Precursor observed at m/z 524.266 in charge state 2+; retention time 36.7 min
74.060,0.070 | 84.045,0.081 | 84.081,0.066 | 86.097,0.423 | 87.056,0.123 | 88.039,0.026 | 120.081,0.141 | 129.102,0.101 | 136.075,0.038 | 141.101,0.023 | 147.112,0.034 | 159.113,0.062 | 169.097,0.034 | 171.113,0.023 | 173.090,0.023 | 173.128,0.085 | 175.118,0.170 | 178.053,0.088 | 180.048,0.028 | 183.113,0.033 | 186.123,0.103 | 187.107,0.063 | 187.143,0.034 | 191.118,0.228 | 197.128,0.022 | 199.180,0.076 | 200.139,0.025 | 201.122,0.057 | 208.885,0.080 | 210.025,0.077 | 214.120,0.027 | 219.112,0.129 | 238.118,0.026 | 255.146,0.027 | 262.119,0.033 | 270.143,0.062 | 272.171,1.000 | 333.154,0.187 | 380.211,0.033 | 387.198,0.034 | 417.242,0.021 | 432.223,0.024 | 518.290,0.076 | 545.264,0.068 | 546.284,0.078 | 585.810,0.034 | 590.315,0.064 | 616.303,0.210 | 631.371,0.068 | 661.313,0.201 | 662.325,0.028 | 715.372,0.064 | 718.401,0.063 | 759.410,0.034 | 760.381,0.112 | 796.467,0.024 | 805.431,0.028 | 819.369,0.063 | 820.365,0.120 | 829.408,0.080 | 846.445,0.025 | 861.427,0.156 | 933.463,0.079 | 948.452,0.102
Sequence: AFNVATGDPR
How sure: high, 99%
PTMs: none | Monoisotopic mass: 1046.5145 Da | Intensity explained: 48% | Cleavages seen: 7 of 9 | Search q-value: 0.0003 | Protein match: UDP-glucose 4-epimerase (RAM_27780, A0A9R0P0J2) | Protein positions: 274-283 | Residues whose order the peaks leave open: A1-F2, T6-G7
Assignments: Imm-T (74.060); Imm-N (87.056); Imm-D (88.039); Imm-F (120.081); internal-VA (171.113); internal-AT (173.090); y1+ (175.118); internal-NV-CO (186.123); a2+ (191.118); internal-NV (214.120); b2+ (219.112); y2-NH3+ (255.146); internal-FN (262.119); y2+ (272.171); b3+ (333.154); y3+ (387.198); b4+ (432.223); y5+ (545.264); y6+ (616.303); y7+ (715.372); y8+ (829.408)

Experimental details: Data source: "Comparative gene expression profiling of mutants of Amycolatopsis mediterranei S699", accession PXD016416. The sample was sourced from Amycolatopsis mediterranei S699. Experimental condition: material: cells. The protease here was trypsin. Instrument used: Q Exactive.